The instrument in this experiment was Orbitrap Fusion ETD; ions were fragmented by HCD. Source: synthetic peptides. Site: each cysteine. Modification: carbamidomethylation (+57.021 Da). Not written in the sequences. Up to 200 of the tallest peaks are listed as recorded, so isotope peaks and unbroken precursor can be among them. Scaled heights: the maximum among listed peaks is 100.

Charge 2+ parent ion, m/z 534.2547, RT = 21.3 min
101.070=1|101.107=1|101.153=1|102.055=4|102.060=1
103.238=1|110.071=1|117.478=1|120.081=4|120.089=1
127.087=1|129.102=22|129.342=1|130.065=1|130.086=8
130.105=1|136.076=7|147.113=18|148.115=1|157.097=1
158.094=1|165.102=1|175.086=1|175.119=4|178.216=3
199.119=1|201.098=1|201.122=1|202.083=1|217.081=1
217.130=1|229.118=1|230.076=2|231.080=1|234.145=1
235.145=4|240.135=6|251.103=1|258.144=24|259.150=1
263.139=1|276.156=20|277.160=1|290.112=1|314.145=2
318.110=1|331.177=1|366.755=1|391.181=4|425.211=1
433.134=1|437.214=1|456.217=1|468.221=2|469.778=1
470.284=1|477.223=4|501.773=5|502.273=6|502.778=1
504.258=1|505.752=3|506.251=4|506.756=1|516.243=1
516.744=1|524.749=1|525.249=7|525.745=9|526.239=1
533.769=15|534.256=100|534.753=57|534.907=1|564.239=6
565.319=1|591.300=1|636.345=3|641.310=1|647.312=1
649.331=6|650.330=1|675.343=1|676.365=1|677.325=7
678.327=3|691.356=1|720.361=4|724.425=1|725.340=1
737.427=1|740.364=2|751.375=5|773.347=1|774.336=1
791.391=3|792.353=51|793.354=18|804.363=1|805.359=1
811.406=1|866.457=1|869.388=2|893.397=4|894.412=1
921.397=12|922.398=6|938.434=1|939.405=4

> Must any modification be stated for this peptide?
Yes. On the peptide: acetylation on the N-terminus.

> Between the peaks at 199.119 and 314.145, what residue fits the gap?
The match is aspartate (D): gap 115.026, residue mass 115.027.

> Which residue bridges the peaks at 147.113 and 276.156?
Delta = 129.043; match: glutamate (E) (residue mass 129.043).

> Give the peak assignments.
y1 +K at 147.113 | y2 +E at 276.156 | y3 +D at 391.181 | y4 +I at 504.258 | y5 +S at 591.300 | y7 +DY at 869.388 | b1 +[Acetyl]-R at 199.119 | b2 +D at 314.145 | b4 +YS at 564.239 | b5 +I at 677.325 | b6 +D at 792.353 | b7 +E at 921.397 | y1-H2O at 129.102 | y1-NH3 at 130.086 | y2-H2O at 258.144 | b6-H2O at 774.336 | a5 at 649.331 | a7 at 893.397 | parent-H2O 2+ at 525.249 | parent-NH3 2+ at 525.745 | parent 2+ at 534.256 | int. SI at 201.122 | int. ID at 229.118 | int. YS at 251.103 | imm K at 101.107 | imm E at 102.055 | imm Y at 136.076 | y1 iso1 at 148.115 | y2-H2O iso1 at 259.150 | y2 iso1 at 277.160 | parent 2+ iso1 at 534.753 | a5 iso1 at 650.330 | b5 iso1 at 678.327 | b6 iso1 at 793.354 | b7 iso1 at 922.398

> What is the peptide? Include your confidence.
{"[Acetyl]-RDYSIDEK": "85%"}

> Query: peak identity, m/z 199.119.
m/z: 199.119 | Ion: b1 | Description: the first residue (R), charge 1+